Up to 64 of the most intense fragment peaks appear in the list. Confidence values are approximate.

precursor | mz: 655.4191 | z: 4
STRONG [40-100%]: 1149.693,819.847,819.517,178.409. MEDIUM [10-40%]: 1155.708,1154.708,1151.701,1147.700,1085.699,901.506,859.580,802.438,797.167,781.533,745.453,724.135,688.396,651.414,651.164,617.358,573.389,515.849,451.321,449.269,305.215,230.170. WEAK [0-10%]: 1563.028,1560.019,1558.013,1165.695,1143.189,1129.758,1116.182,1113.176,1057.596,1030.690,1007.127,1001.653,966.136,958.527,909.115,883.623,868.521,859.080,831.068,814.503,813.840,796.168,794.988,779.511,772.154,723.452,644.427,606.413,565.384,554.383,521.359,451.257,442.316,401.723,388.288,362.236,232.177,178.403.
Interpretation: [TMTpro]-GSPAANVGVK[TMTpro]VFK[TMTpro]K[TMTpro] (99%)
Modifications: a TMTpro tag on the N-terminus, a TMTpro tag on K10, a TMTpro tag on K13 and a TMTpro tag on K14 | Elemental formula: C96[13C]28H208N22[15N]8O29 | Calculated monoisotopic mass: 2617.6426 Da | Bond coverage: 12 of 13 | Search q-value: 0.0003 | Species: Bos taurus | Neutral mass: 2617.647 Da | Order not shown by the fragments: P3-A4
Peak labels:
m/z 305.215: tag ion
m/z 362.236: b1
m/z 442.316: y2++
m/z 449.269: b2
m/z 451.321: y1
m/z 515.849: y3++
m/z 521.359: y5+++
m/z 554.383: y6+++
m/z 565.384: y4++
m/z 573.389: y7+++
m/z 606.413: y8+++
m/z 617.358: b4
m/z 644.427: y9+++
m/z 651.164: parent-NH3++++
m/z 651.414: parent-NH3++++ iso1
m/z 688.396: b5
m/z 723.452: b13+++
m/z 724.135: y12+++
m/z 745.453: b10++
m/z 781.533: y5++
m/z 794.988: b11++
m/z 802.438: b6
m/z 831.068: y6++
m/z 859.580: y7++
m/z 868.521: b12++
m/z 883.623: y2
m/z 901.506: b7
m/z 909.115: y8++
m/z 958.527: b8
m/z 966.136: y9++
m/z 1001.653: y10++
m/z 1030.690: y3
m/z 1057.596: b9
m/z 1085.699: y12++
m/z 1129.758: y4

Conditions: The sample was sourced from Homo sapiens. Sample details: strain: HCT116; material: cell lysate; extract: soluble fraction after 48-58 °C heat gradient; multiplexed treatments: water control, O-acetyl-ADP-ribose, ADP-ribose, nicotinamide, NAD, AMP (1 mM each). Digested with trypsin. For these measurements the instrument was Orbitrap Fusion Lumos and fragmentation was done by HCD.